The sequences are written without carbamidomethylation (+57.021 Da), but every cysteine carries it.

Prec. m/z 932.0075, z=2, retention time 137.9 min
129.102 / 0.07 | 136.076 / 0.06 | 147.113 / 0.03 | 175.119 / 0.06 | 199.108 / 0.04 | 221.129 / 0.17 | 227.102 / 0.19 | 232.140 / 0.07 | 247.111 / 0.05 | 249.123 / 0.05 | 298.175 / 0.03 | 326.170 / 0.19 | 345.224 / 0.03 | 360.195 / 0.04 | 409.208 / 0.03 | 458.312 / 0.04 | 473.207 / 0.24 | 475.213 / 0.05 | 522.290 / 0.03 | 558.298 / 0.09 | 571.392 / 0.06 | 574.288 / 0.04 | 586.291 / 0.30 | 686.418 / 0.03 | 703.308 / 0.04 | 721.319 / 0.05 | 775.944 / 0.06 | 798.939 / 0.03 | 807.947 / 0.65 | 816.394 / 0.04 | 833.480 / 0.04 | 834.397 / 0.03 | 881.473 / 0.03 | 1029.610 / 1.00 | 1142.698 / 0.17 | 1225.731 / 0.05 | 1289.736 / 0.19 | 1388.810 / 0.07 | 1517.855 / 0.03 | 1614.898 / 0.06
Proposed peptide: TFPEVM(ox)IPVFDILLGR (confident)
Theoretical neutral mass: 1862.0012 Da | Mass error: -0.4 ppm | Share of listed intensity explained: 91% | Cleavages seen: 14 of 15 | Precursor neutral mass: 1862.000 Da
Peak annotations: 175.119 -> y1 | 232.140 -> y2 | 345.224 -> y3 | 458.312 -> y4 | 571.392 -> y5 | 686.418 -> y6 | 833.480 -> y7 | 1029.610 -> y9 | 1142.698 -> y10 | 1289.736 -> y11 | 1388.810 -> y12 | 1517.855 -> y13 | 1614.898 -> y14 | 807.947 -> y14++ | 881.473 -> y15++ | 249.123 -> b2 | 475.213 -> b4 | 574.288 -> b5 | 721.319 -> b6 | 834.397 -> b7 | 1225.731 -> y11-CH4SO | 798.939 -> y14-H2O++ | 703.308 -> b6-H2O | 816.394 -> b7-H2O | 221.129 -> a2 | 199.108 -> internal-PE-CO | 227.102 -> internal-PE | 247.111 -> internal-VM(ox) | 326.170 -> internal-PEV | 360.195 -> internal-VM(ox)I | 473.207 -> internal-PEVM(ox) | 586.291 -> internal-PEVM(ox)I

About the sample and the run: This sample is of Homo sapiens origin. Conditions of this sample: material: glioblastoma cell line cells. Fragmentation method: HCD.